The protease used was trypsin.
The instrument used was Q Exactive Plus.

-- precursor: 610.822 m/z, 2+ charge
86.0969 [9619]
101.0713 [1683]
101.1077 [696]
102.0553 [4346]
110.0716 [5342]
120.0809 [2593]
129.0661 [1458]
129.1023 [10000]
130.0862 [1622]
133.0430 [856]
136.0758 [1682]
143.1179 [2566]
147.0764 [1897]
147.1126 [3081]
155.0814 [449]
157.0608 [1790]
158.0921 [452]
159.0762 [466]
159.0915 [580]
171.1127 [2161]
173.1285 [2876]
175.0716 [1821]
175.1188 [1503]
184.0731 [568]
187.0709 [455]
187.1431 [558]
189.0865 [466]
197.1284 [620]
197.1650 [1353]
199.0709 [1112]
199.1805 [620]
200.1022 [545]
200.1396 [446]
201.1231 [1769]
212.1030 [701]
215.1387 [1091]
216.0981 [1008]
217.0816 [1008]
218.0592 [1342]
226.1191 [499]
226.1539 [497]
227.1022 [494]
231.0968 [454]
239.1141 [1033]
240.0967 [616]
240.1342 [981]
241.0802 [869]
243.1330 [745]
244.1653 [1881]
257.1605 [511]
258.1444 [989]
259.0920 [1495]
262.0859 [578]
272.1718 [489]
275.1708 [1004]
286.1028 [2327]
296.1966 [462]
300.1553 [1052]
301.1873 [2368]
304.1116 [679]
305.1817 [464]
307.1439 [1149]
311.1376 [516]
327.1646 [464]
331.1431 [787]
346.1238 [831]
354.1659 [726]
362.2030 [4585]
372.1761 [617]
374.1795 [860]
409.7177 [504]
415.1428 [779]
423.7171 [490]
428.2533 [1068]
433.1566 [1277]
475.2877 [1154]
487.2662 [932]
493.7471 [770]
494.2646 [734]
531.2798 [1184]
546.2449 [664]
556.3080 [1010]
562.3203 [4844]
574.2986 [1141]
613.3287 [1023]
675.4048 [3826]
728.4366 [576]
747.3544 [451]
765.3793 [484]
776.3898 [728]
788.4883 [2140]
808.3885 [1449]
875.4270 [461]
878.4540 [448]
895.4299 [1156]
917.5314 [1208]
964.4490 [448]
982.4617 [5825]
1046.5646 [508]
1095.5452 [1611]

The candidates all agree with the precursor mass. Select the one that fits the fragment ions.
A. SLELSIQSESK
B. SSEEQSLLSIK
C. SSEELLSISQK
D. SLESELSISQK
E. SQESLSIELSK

Answer: C

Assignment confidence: very high, 99%
Identified fragments:
86.0969  imm. L/I
101.0713  imm. Q
101.1077  imm. K
102.0553  imm. E
129.1023  y1-H2O+
130.0862  y1-NH3+
147.0764  a2+
147.1126  y1+
157.0608  b2-H2O+
175.0716  b2+
257.1605  y2-H2O+
258.1444  y2-NH3+
275.1708  y2+
286.1028  b3-H2O+
304.1116  b3+
346.1238  internal SEE
354.1659  internal EEL-H2O
362.2030  y3+
372.1761  internal EEL
415.1428  b4-H2O+
433.1566  b4+
475.2877  y4+
546.2449  b5+
562.3203  y5+
675.4048  y6+
788.4883  y7+
917.5314  y8+
1046.5646  y9+